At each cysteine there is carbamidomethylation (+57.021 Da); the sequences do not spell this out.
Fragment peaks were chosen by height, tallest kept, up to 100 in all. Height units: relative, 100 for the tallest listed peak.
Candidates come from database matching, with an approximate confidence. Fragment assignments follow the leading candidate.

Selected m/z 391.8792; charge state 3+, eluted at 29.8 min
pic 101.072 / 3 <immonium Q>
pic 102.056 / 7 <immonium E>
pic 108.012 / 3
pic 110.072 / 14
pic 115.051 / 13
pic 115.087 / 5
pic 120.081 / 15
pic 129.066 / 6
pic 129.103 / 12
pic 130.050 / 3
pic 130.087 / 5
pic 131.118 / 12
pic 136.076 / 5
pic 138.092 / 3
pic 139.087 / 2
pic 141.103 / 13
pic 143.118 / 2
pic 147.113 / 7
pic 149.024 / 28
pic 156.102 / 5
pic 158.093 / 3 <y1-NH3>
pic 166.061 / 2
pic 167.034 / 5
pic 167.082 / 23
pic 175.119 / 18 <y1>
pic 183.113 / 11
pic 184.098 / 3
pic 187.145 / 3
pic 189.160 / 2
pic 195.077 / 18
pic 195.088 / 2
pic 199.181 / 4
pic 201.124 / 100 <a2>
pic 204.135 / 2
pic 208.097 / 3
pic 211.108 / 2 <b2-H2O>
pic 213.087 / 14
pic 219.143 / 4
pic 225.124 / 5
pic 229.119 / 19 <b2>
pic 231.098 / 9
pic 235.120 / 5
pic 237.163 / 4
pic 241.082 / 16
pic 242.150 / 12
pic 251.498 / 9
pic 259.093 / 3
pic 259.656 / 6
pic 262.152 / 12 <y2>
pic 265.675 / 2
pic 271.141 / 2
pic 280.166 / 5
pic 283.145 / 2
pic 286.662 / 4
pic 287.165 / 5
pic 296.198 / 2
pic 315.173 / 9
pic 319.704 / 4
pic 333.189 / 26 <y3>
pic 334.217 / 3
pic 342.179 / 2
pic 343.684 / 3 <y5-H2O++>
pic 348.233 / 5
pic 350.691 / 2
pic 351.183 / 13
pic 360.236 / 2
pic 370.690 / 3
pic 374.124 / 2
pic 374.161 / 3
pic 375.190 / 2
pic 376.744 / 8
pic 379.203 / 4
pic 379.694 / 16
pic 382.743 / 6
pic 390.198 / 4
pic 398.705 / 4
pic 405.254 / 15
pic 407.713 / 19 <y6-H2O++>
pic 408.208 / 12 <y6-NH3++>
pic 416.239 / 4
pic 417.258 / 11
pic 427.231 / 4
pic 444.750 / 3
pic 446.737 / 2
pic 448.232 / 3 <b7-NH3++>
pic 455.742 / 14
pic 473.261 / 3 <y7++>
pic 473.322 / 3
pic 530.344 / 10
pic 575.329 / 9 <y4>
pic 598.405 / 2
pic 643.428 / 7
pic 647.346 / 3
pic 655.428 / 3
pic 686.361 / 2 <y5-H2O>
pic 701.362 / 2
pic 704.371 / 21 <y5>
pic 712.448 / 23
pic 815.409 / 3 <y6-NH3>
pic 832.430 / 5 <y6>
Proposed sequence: DLLQEK[GG]ASR (99%)
Molecular formula: C48H84N16O18
Intensity explained: 33%
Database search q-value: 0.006
Protein: Transforming growth factor beta-2 proprotein (TGFB2, P61812)
Location: 76-84
Measured neutral mass: 1172.616 Da
Order not fixed by the main ion series: D1-L2

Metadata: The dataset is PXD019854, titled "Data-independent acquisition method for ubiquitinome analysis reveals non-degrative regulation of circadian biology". Taxon: Homo sapiens. Protease used: trypsin. Spectra were recorded on Q Exactive using HCD fragmentation.